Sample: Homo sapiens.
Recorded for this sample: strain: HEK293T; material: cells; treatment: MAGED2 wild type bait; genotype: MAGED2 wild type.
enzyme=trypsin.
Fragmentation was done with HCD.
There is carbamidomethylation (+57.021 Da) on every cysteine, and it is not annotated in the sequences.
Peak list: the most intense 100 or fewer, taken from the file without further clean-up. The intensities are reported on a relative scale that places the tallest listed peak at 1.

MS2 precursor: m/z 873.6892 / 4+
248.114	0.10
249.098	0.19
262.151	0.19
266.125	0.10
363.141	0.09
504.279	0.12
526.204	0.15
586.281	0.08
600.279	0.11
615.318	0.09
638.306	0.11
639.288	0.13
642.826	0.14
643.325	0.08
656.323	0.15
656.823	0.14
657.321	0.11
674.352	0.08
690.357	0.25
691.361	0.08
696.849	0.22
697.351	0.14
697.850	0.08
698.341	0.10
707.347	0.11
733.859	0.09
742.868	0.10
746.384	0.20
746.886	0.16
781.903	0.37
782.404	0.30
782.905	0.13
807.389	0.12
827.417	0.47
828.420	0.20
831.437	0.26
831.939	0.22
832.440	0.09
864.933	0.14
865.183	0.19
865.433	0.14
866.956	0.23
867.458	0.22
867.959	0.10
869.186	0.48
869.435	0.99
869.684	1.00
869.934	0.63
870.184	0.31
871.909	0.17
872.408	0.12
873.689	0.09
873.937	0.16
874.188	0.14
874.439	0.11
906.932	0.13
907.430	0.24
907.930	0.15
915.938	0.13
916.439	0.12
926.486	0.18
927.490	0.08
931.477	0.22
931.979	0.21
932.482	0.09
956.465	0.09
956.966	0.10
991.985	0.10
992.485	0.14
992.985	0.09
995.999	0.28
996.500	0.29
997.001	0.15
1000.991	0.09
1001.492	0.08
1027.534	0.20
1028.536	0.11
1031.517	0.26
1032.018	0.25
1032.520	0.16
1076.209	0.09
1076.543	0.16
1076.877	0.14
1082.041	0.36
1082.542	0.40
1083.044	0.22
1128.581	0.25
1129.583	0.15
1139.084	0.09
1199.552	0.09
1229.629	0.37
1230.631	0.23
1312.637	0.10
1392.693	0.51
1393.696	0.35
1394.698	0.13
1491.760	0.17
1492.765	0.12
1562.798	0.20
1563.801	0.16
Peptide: QHNYLKDGPYITAEEAVAVYTTTVHWLESR (prob. 0.99)
Molecular formula: C158H235N41O49
Mass error: +3.4 ppm
From protein: Pre-mRNA-processing-splicing factor 8 (PRPF8, Q6P2Q9)
Position in protein: 791-820
Species: Homo sapiens
Measured neutral mass: 3490.728 Da
Order taken from the database: Q1-H2, N3-G8, P9-I11, L27-E28, S29-R30
Peak labels: 248.11 [b(2)-H2O], 249.10 [b(2)-NH3], 262.15 [y(2)], 266.13 [b(2)], 363.14 [b(3)-NH3], 504.28 [y(4)], 526.20 [b(4)-NH3], 600.28 [b(10)-NH3^2+], 615.32 [y(10)^2+], 638.31 [b(5)-H2O], 639.29 [b(5)-NH3], 690.36 [y(5)], 691.36 [y(5) 13C], 696.85 [y(11)^2+], 697.35 [y(11)^2+ 13C], 697.85 [y(11)^2+ 13C2], 707.35 [b(12)-NH3^2+], 742.87 [b(13)-NH3^2+], 746.38 [y(12)^2+], 746.89 [y(12)^2+ 13C], 781.90 [y(13)^2+], 782.40 [y(13)^2+ 13C], 782.91 [y(13)^2+ 13C2], 807.39 [b(14)-NH3^2+], 827.42 [y(6)], 828.42 [y(6) 13C], 831.44 [y(14)^2+], 831.94 [y(14)^2+ 13C], 832.44 [y(14)^2+ 13C2], 866.96 [y(15)^2+], 867.46 [y(15)^2+ 13C], 867.96 [y(15)^2+ 13C2], 869.19 [precursor-H2O^4+], 869.44 [precursor-NH3^4+], 869.68 [precursor-NH3^4+ 13C], 869.93 [precursor-NH3^4+ 13C2], 870.18 [precursor-NH3^4+ 13C3], 871.91 [b(15)-NH3^2+], 872.41 [b(15)-NH3^2+ 13C], 873.69 [precursor^4+], 873.94 [precursor^4+ 13C], 874.19 [precursor^4+ 13C2], 874.44 [precursor^4+ 13C3], 906.93 [b(16)-H2O^2+], 907.43 [b(16)-NH3^2+], 907.93 [b(16)-NH3^2+ 13C], 915.94 [b(16)^2+], 916.44 [b(16)^2+ 13C], 926.49 [y(7)], 927.49 [y(7) 13C], 931.48 [y(16)^2+], 931.98 [y(16)^2+ 13C], 932.48 [y(16)^2+ 13C2], 956.47 [b(8)], 991.99 [b(18)-H2O^2+], 992.49 [b(18)-NH3^2+], 992.99 [b(18)-NH3^2+ 13C], 996.00 [y(17)^2+], 996.50 [y(17)^2+ 13C], 997.00 [y(17)^2+ 13C2], 1000.99 [b(18)^2+], 1001.49 [b(18)^2+ 13C], 1027.53 [y(8)], 1028.54 [y(8) 13C], 1031.52 [y(18)^2+], 1032.02 [y(18)^2+ 13C], 1032.52 [y(18)^2+ 13C2], 1076.21 [y(28)^3+], 1076.54 [y(28)^3+ 13C], 1076.88 [y(28)^3+ 13C2], 1082.04 [y(19)^2+], 1082.54 [y(19)^2+ 13C], 1083.04 [y(19)^2+ 13C2], 1128.58 [y(9)], 1129.58 [y(9) 13C], 1199.55 [b(10)-NH3], 1229.63 [y(10)], 1230.63 [y(10) 13C], 1312.64 [b(11)-NH3], 1392.69 [y(11)], 1393.70 [y(11) 13C], 1394.70 [y(11) 13C2], 1491.76 [y(12)], 1492.77 [y(12) 13C], 1562.80 [y(13)], 1563.80 [y(13) 13C]